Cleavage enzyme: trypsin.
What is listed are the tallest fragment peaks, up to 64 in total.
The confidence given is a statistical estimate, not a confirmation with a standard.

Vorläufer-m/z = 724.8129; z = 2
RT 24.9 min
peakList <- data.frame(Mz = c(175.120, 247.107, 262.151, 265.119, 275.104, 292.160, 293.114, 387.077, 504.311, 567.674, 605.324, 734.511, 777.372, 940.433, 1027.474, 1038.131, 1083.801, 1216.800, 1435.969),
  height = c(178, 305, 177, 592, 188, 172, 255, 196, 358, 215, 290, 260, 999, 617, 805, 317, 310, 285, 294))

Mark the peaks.
y1 = 175.120, y2 = 262.151, y5 = 605.324, y7 = 777.372, y8 = 940.433, y9 = 1027.474, b2 = 293.114, b2-H2O = 275.104, a2 = 265.119

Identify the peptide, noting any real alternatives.
EYESYGDITESR [99%]

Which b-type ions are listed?
b2.

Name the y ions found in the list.
y1, y2, y5, y7, y8 and y9.

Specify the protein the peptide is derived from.
Dynamin-related protein 3B (DRP3B, Q8LFT2), residues 331 to 342; the same sequence is also encoded elsewhere (other genes: 4).